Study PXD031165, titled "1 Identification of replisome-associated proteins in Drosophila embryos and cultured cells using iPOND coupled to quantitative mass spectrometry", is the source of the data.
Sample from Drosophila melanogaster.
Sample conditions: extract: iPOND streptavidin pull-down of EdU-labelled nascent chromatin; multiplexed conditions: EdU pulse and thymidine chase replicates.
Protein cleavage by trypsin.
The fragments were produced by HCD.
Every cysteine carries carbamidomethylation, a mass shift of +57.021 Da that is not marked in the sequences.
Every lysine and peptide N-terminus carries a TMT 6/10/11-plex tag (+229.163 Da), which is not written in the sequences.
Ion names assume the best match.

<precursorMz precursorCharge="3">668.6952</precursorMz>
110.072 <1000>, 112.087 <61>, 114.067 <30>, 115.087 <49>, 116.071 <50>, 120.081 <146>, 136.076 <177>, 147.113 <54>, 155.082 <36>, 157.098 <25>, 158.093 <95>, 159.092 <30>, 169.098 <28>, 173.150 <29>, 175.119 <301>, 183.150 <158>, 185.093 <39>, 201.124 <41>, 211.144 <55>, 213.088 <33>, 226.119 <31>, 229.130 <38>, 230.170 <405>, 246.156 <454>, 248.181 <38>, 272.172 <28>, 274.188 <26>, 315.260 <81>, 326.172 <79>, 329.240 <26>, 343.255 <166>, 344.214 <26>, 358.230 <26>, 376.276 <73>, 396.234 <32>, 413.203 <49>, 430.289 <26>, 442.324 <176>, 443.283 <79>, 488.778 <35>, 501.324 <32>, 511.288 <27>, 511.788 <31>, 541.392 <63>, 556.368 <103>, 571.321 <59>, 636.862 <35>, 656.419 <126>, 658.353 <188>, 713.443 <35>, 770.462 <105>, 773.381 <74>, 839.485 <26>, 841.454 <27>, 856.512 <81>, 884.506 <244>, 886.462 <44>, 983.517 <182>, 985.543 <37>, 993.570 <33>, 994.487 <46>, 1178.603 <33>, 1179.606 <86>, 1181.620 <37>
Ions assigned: y1 = 175.12, y2 = 246.16, y5 = 571.32, y6 = 658.35, y7 = 773.38, y8 = 886.46, y9 = 983.52, b1 = 343.26, b2 = 442.32, b3 = 541.39, b4 = 656.42, b5 = 713.44, b6 = 770.46, b7 = 884.51, b8++ = 511.29, y1-NH3 = 158.09, y2-NH3 = 229.13, a1 = 315.26, a7 = 856.51, SP-CO internal = 157.10, PL-CO internal = 183.15, SP internal = 185.09, PL internal = 211.14, PLD internal = 326.17, PLDS internal = 413.20, imm H = 110.07, imm R-NH3 = 112.09, whole tag = 230.17, b8++ M+1 = 511.79
Match: LVVN[Deamidated]GGNHPLDSPIDAR
Conf.: confident
Molecular formula: C84[13C]4H143N24[15N]O28; Monoisotopic mass: 2003.0639 Da; Share of listed intensity explained: 73%; Bond coverage: 14 of 16; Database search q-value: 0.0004; Precursor neutral mass: 2003.064 Da